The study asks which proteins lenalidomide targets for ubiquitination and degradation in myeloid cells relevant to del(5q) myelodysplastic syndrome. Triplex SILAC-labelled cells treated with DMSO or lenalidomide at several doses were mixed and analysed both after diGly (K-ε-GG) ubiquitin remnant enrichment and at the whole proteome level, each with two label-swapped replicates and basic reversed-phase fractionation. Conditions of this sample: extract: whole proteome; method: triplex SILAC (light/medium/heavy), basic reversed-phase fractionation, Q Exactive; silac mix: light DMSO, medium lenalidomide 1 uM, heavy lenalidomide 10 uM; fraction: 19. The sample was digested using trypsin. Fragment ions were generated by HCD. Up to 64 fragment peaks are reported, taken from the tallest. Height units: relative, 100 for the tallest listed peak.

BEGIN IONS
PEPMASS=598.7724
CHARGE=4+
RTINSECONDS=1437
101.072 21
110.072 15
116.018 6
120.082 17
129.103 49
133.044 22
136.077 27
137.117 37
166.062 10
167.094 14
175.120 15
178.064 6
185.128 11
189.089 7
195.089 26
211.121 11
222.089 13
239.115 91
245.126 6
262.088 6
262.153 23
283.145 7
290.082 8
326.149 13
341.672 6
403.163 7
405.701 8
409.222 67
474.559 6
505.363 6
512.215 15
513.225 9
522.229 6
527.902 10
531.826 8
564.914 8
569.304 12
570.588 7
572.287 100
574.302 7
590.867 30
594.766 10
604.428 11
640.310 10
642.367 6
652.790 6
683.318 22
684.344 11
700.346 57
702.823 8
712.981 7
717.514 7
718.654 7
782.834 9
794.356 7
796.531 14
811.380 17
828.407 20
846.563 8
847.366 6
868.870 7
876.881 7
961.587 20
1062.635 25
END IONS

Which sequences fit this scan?
THSGEKPYKC(cam)DTC(cam)QQYFSR
Probability: 0.99

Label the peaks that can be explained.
{"Q immonium": 101.072, "H immonium": 110.072, "F immonium": 120.082, "C(cam) immonium": 133.044, "Y immonium": 136.077, "y1": 175.120, "a2": 211.121, "b2": 239.115, "y2-NH3": 245.126, "int TC(cam)": 262.088, "y2": 262.153, "b3": 326.149, "y5-H2O++": 341.672, "y6-H2O++": 405.701, "y3": 409.222, "b5": 512.215, "b13+++": 522.229, "b14+++": 564.914, "y4": 572.287, "b6": 640.310, "y5-NH3": 683.318, "y5": 700.346, "b12++": 702.823, "y17+++": 718.654, "b13++": 782.834, "y6-NH3": 811.380, "y6": 828.407, "y13++": 876.881}

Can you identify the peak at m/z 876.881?
The peak at m/z 876.881 comes from y13++, that is, the last 13 residues (PYKCDTCQQYFSR), charge 2+.

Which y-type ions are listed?
y1, y2, y3, y4, y5, y6, y13 and y17.